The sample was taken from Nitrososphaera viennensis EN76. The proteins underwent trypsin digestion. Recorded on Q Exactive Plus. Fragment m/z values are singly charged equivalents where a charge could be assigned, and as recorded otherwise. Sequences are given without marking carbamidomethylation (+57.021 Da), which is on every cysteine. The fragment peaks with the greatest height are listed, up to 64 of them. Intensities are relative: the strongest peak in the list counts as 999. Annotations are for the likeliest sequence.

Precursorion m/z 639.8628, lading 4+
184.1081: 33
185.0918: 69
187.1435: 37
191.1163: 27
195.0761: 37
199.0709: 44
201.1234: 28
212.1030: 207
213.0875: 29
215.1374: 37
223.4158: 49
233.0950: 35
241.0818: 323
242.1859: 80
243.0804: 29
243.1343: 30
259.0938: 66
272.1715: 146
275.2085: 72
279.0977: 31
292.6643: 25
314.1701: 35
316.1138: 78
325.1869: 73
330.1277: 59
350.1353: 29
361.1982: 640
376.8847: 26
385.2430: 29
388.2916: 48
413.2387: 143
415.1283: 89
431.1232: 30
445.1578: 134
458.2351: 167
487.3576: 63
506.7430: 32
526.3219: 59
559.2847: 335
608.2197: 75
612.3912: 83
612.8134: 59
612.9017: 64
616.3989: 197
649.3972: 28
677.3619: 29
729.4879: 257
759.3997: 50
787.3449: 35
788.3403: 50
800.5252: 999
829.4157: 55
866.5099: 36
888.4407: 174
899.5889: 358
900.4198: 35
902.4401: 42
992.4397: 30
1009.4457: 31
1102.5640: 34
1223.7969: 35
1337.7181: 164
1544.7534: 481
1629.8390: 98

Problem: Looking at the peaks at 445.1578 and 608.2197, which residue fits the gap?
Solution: gap=163.0619; residue=tyrosine (Y); residue mass=163.0633

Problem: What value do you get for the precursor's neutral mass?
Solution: By the relation M = (m/z − 1.00728) × 4, M is 2555.422 Da.

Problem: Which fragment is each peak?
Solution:
* 275.2085 = y2 +KK
* 388.2916 = y3 +L
* 487.3576 = y4 +V
* 616.3989 = y5 +E
* 729.4879 = y6 +L
* 800.5252 = y7 +A
* 899.5889 = y8 +V
* 612.3912 = y11^2+ +PNI
* 259.0938 = b2 +[Acetyl]-SE
* 330.1277 = b3 +A
* 445.1578 = b4 +D
* 608.2197 = b5 +Y
* 1009.4457 = b9
* 1544.7534 = b14
* 829.4157 = b15^2+ +I
* 241.0818 = b2-H2O
* 992.4397 = b9-NH3
* 184.1081 = internal PN-CO
* 212.1030 = internal PN
* 215.1374 = internal LE-CO
* 242.1859 = internal LK
* 243.1343 = internal LE
* 279.0977 = internal DY
* 314.1701 = internal ALE
* 316.1138 = internal EAD
* 325.1869 = internal PNI
* 350.1353 = internal ADY
* 413.2387 = internal VALE

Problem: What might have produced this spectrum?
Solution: [Acetyl]-SEADYAKTTKPVPNIVALEVLKK
Match probability: 99%

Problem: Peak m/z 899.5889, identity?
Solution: m/z 899.5889 is y8: the last 8 residues (VALEVLKK), charge 1+.

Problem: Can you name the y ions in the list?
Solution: y2, y3, y4, y5, y6, y7, y8 and y11.

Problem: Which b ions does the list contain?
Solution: b2, b3, b4, b5, b9, b14 and b15.

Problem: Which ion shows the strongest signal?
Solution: The peak at m/z 800.5252 is y7: the last 7 residues (ALEVLKK), charge 1+.